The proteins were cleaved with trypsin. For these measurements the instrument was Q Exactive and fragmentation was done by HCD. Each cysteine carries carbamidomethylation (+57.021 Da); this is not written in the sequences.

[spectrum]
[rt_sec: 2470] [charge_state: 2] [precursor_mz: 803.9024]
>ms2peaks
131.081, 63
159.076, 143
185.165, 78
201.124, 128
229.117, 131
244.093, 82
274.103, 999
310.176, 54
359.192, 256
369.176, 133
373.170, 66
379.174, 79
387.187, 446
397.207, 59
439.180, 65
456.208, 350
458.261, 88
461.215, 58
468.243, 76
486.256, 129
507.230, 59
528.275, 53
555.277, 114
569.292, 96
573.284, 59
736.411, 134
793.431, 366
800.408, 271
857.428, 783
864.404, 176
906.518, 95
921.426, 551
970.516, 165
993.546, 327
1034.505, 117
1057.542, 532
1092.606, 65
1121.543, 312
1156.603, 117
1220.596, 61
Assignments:
y3 +GM(ox)R: 379.174
y4 +Q: 507.230
y7 +PM(ox)L: 864.404
y8 +G: 921.426
y8++: 461.215
y9 +I: 1034.505
y10 +S: 1121.543
y11 +V: 1220.596
b2 +SA: 159.076
b3 +D: 274.103
b4 +L: 387.187
b5 +V: 486.256
b6 +S: 573.284
y7-CH4SO: 800.408
y8-CH4SO: 857.428
y9-CH4SO: 970.516
y10-CH4SO: 1057.542
b4-H2O: 369.176
b5-H2O: 468.243
b6-H2O: 555.277
a2: 131.081
a4: 359.192
a5: 458.261
internal SI: 201.124
internal DL: 229.117
Peptide: SADLVSIGPM(ox)LQGM(ox)R
Probability: 0.99
PTMs: oxidation on M10 and oxidation on M14